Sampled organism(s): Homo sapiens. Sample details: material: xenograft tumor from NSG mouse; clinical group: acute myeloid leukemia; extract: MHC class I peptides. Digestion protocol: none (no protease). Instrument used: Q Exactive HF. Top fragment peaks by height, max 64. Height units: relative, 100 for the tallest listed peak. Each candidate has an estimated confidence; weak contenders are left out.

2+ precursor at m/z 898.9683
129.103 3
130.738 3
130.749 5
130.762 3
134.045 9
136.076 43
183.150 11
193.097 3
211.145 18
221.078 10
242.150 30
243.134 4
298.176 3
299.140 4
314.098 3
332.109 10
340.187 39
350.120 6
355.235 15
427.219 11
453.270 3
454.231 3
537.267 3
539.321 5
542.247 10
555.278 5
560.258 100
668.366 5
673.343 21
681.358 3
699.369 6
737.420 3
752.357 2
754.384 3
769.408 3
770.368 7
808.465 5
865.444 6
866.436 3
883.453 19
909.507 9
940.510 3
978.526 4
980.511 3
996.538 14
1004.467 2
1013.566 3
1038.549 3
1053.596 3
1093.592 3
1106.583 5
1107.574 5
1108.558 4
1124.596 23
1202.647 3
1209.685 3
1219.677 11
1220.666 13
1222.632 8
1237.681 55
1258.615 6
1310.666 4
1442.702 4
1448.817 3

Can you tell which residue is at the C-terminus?
Aspartate (D)

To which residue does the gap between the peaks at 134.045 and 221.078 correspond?
Delta = 87.033; match: serine (S) (residue mass 87.032).

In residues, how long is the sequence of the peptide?
17 residues in total.

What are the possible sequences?
LQLPSPTATSQLPLESD (confidence 99%)

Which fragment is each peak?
{"560.258": "y5", "1237.681": "b12", "340.187": "int. PLE", "242.150": "b2", "1124.596": "b11", "673.343": "y6", "211.145": "int. LP", "355.235": "b3", "996.538": "b10", "183.150": "int. LP-CO", "427.219": "int. PLES", "1219.677": "b12-H2O", "542.247": "y5-H2O", "332.109": "y3-H2O", "221.078": "y2", "134.045": "y1", "909.507": "b9", "350.120": "y3", "1258.615": "y12", "539.321": "b5", "808.465": "b8", "555.278": "int. PSPTAT", "1107.574": "b11-NH3", "1106.583": "b11-H2O", "978.526": "b10-H2O", "1442.702": "y14", "243.134": "int. LE", "453.270": "int. LPLE", "1209.685": "a12", "737.420": "b7", "454.231": "int. PSPTA", "298.176": "int. LPS"}

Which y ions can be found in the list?
y1, y2, y3, y5, y6, y12 and y14.

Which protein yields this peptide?
Heterogeneous nuclear ribonucleoprotein K (HNRNPK, P61978), residues 112 to 128.

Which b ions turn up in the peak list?
b2, b3, b5, b7, b8, b9, b10, b11 and b12.

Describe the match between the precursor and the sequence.
theoretical_mz=898.9675; error=+0.9 ppm.